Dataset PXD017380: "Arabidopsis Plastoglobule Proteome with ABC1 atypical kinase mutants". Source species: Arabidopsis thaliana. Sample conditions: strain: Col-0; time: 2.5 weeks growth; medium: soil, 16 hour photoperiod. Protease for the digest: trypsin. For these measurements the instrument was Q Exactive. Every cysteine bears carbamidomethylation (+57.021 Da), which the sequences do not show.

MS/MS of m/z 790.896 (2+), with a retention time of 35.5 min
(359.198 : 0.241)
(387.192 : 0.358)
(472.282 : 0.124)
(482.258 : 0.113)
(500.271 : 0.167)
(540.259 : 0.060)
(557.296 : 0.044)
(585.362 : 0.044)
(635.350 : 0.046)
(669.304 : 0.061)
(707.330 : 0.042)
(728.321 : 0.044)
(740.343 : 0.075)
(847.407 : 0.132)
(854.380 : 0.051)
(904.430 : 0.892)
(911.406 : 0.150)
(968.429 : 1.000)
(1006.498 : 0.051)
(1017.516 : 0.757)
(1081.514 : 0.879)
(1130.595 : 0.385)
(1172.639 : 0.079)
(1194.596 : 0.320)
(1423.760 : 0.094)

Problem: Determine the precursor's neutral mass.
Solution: 1579.777 Da, calculated as (m/z − 1.00728) × 2.

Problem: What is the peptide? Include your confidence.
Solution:
1. GTDIILGGNAEFM(+15.99)AR (99%)

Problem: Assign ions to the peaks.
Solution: {"b4": 387.192, "b5-H2O": 482.258, "b5": 500.271, "y4": 540.259, "y5": 669.304, "y6": 740.343, "y8-CH4SO": 847.407, "y7": 854.380, "y9-CH4SO": 904.430, "y8": 911.406, "y9": 968.429, "y10-CH4SO": 1017.516, "y10": 1081.514, "y11-CH4SO": 1130.595, "y11": 1194.596}

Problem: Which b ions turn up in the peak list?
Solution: b4 and b5.

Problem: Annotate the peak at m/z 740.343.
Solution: m/z 740.343 is due to y6, that is, the last 6 residues (AEFMAR), charge 1+.